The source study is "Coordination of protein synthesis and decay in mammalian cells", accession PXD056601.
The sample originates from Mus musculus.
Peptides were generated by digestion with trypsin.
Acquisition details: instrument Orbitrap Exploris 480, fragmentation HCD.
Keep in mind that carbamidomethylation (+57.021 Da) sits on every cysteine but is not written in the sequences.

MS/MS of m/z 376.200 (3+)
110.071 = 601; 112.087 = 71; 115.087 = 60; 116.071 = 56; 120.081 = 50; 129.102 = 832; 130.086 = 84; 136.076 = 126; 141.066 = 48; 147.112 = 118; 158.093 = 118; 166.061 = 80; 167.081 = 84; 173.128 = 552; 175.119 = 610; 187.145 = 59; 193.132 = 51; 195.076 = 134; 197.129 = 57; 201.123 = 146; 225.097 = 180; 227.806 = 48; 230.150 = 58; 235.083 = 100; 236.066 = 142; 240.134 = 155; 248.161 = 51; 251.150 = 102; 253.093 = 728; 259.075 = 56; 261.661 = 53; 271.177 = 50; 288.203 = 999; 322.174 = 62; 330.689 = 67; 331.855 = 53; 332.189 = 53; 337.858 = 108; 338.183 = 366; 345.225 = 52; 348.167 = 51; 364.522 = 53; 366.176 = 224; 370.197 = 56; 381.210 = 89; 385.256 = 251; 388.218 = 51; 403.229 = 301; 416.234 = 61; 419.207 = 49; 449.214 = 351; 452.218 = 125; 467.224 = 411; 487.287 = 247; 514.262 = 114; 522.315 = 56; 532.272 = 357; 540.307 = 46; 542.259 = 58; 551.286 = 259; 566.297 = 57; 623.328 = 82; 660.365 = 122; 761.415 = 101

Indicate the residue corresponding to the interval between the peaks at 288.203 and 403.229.
The spacing of 115.026 matches aspartate (D), whose residue mass is 115.027.

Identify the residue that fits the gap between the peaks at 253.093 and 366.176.
gap=113.083; residue=leucine or isoleucine (L/I); residue mass=113.084

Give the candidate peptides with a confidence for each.
DHLTKEDLR, probability 0.99

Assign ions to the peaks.
110.071: immonium H
112.087: immonium R-NH3
158.093: y1-NH3
175.119: y1
225.097: a2
230.150: internal TK
235.083: b2-H2O
251.150: internal HL
253.093: b2
271.177: y2-NH3
288.203: y2
322.174: y5-NH3(2+)
330.689: y5(2+)
337.858: y8(3+)
338.183: a3
348.167: b3-H2O
366.176: b3
370.197: parent-H2O(3+)
381.210: y6(2+)
403.229: y3
449.214: b4-H2O
467.224: b4
514.262: y4-H2O
532.272: y4
660.365: y5
761.415: y6